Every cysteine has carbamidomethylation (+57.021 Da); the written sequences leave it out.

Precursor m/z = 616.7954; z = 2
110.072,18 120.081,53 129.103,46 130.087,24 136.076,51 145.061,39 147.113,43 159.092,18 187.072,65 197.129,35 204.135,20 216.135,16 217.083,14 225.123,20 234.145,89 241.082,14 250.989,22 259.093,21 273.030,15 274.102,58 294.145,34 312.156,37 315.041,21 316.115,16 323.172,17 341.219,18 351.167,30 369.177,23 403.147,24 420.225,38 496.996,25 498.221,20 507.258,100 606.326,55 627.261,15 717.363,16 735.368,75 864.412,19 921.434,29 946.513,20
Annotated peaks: 147.113 y1 +K; 234.145 y2 +S; 420.225 y3 +W; 507.258 y4 +S; 606.326 y5 +V; 735.368 y6 +E; 864.412 y7 +E; 921.434 y8 +G; 225.123 b2 +[Gln->pyro-Glu]-QL; 312.156 b3 +S; 369.177 b4 +G; 498.221 b5 +E; 627.261 b6 +E; 129.103 y1-H2O; 130.087 y1-NH3; 216.135 y2-H2O; 717.363 y6-H2O; 294.145 b3-H2O; 351.167 b4-H2O; 197.129 a2; 145.061 int. SG; 187.072 int. GE; 241.082 int. EE-H2O; 259.093 int. EE; 274.102 int. SGE; 316.115 int. GEE; 403.147 int. SGEE; 159.092 W immonium
Rank 1: [Gln->pyro-Glu]-QLSGEEVSWSK (99%)
Theoretical neutral mass: 1231.5721 Da
Share of listed intensity explained: 78%
Protein: E3 ubiquitin-protein ligase HECTD3 (HECTD3, Q5T447)
Position in protein: 626-636
Taxon: Homo sapiens

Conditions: The sample derives from Homo sapiens. Recorded for this sample: strain: HEK293T; material: cells; method: Q Exactive, data-dependent MS/MS. The protein sample was treated with trypsin for digestion. Fragmentation: HCD.